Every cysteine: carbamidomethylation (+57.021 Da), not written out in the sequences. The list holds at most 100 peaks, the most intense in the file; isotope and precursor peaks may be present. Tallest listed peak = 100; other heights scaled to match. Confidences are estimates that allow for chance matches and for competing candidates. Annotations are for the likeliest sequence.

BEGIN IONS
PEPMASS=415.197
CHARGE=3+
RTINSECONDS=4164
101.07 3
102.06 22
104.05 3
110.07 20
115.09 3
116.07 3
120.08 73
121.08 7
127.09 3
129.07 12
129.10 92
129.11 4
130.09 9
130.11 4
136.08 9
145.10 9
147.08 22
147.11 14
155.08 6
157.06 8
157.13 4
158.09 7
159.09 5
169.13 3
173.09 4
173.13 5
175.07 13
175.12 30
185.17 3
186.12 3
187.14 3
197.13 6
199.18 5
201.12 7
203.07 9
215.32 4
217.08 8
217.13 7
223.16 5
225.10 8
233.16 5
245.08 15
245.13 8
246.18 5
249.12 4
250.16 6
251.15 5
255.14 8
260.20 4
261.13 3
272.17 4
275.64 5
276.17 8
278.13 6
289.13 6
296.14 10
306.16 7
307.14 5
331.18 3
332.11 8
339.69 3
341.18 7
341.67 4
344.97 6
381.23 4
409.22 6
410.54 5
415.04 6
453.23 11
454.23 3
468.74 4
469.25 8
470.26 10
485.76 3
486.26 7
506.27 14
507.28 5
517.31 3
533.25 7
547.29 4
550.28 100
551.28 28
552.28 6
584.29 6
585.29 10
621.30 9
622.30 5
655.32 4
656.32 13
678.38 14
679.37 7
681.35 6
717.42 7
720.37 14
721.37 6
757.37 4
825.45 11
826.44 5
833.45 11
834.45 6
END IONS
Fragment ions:
y1: 175.12
y2: 306.16
y3: 453.23
y4: 550.28
y4++: 275.64
y5: 678.38
y5++: 339.69
y6: 825.45
b2: 175.07
y1-NH3: 158.09
y2-NH3: 289.13
y4-NH3: 533.25
y5-NH3++: 331.18
y7-H2O++: 468.74
b2-H2O: 157.06
a2: 147.08
int. SDE: 332.11
immonium E: 102.06
immonium M: 104.05
immonium F: 120.08
immonium R: 129.11
immonium F iso1: 121.08
y3 iso1: 454.23
y4 iso1: 551.28
Top candidate: SSDEFKPFMR (99%)
Mods: none | Chemical formula: C55H82N14O17S | Calculated mass: 1242.5703 Da | Share of listed intensity explained: 41% | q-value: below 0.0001 | Residues the ladder does not order: D3-E4

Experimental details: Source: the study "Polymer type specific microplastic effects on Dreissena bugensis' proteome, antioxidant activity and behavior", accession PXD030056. Sample from Dreissena rostriformis bugensis. Sample conditions: material: digestive gland. Proteins were digested with trypsin. The data come from Q Exactive HF-X.